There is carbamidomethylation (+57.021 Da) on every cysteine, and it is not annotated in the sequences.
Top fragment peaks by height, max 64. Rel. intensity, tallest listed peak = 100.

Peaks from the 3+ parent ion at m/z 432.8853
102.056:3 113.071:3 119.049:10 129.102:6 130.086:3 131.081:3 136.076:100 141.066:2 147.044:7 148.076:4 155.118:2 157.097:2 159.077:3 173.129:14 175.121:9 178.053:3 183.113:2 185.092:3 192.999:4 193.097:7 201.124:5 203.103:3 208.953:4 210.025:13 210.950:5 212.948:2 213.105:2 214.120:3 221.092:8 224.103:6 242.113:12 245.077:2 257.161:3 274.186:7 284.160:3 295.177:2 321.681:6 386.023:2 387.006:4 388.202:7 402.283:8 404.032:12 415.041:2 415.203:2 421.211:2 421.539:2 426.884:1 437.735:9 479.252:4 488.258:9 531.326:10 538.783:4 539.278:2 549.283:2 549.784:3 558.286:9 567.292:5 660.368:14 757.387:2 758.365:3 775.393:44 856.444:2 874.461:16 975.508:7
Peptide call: YGTTVDEEKVR
Certainty: almost certain
Theoretical neutral mass: 1295.6357 Da; Mass error: -1.3 ppm; Intensity explained: 72%; Bonds covered: 10 of 10; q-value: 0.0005; Residues the ladder does not order: none
Fragment matches:
175.121,y1
274.186,y2
402.283,y3
531.326,y4
660.368,y5
775.393,y6
388.202,y6(2+)
874.461,y7
437.735,y7(2+)
975.508,y8
488.258,y8(2+)
538.783,y9(2+)
567.292,y10(2+)
221.092,b2
257.161,y2-NH3
321.681,y5-H2O(2+)
757.387,y6-H2O
758.365,y6-NH3
856.444,y7-H2O
479.252,y8-H2O(2+)
558.286,y10-H2O(2+)
193.097,a2
426.884,parent-H2O(3+)
131.081,internal GT-CO
141.066,internal GT-H2O
159.077,internal GT
173.129,internal TV-CO
183.113,internal TV-H2O
185.092,internal TT-H2O
201.124,internal TV
203.103,internal TT
245.077,internal DE
102.056,E immonium
136.076,Y immonium

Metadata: Species listed for the study: Mus musculus and Rattus norvegicus. Sample conditions: genotype: T178B knockdown (shRNA); treatment: affinity purification with anti-PTPRS; method: Q Exactive HF-X, HCD top25. The proteins had been digested by trypsin.